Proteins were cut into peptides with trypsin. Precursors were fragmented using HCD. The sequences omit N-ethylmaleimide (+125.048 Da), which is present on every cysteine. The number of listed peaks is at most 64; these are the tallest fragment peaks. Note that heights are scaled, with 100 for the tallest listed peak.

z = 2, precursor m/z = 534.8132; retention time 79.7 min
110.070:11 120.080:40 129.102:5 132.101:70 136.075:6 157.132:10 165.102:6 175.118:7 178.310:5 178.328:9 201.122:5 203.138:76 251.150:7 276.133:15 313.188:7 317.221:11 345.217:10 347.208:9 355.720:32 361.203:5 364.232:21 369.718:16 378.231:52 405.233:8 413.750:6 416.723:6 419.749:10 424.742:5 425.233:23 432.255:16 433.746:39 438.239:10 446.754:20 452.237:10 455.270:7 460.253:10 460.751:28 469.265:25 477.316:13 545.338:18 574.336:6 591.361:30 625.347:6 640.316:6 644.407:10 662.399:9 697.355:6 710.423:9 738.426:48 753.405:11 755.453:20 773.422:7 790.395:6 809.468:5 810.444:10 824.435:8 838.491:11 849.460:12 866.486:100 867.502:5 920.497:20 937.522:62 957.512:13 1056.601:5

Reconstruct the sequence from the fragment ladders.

The precursor has m/z 534.8132 and charge 2+, which gives a neutral mass of 1067.612 Da.

b ions in order from the N-terminus, measured from a proton (1.007):
b(n) 364.232: +363.225 = a stretch that the mass alone does not identify
b(n) 477.316: +113.084 = L/I
b(n) 591.361: +114.045 = N
b(n) 738.426: +147.065 = F
b(n) 866.486: +128.060 = Q
b(n) 937.522: +71.036 = A
Interval from the last b ion to the full peptide (MH+ less H2O): 113.09 = L/I

Partial sequence: (363.225 Da)LNFQAL. I and L are not distinguished.

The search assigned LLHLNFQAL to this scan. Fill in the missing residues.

363.225: LLH, 363.227 by calculation
The whole peptide comes to 1067.613 Da, against 1067.612 measured.

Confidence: confident, 99%
Peak identities:
866.49  b7
203.14  y2
132.10  y1
937.52  b8
738.43  b6
120.08  immonium F
433.75  b7 2+
591.36  b5
460.75  b8-NH3 2+
469.27  b8 2+
425.23  b7-NH3 2+
364.23  b3
920.50  b8-NH3
369.72  b6 2+
276.13  int(FQ)
477.32  b4
849.46  b7-NH3
110.07  immonium H
838.49  a7
460.25  y4-H2O
251.15  int(LH)
313.19  y3-H2O
574.34  b5-NH3
361.20  b6-NH3 2+
424.74  b7-H2O 2+
Likely co-fragmented peptide: ASGRPLDLFVLSAVR/3 at m/z 534.31, with y1 175.12, y4 432.26, y5 545.34, y6 644.41, b7 697.36, b8 810.44, b9 957.51